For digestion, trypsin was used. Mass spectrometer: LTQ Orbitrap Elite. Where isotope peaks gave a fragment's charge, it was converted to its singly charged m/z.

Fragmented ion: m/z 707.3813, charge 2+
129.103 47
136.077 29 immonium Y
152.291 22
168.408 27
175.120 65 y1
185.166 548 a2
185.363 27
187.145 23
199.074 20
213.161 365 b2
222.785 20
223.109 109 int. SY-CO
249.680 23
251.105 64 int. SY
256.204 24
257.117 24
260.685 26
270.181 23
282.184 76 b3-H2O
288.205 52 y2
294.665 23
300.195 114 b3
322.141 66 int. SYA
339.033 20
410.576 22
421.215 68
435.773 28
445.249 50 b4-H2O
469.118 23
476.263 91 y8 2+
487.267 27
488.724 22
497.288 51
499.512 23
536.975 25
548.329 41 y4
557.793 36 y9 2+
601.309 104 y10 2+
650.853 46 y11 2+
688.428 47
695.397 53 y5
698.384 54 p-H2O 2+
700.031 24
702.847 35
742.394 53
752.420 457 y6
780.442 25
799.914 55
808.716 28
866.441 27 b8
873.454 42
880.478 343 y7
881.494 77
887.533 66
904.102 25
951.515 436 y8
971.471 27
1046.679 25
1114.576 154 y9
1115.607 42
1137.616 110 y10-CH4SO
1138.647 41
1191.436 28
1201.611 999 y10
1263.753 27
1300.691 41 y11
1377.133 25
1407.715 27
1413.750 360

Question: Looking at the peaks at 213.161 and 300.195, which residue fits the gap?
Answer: Subtraction gives 87.034, which matches the residue mass of serine (S) (87.032).

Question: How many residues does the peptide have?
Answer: 12 residues.

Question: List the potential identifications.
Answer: IVSYAQGFM(ox)LLR (confidence 0.99)

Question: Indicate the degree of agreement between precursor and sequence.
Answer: Compared with the calculated m/z (707.3816), the error amounts to -0.4 ppm.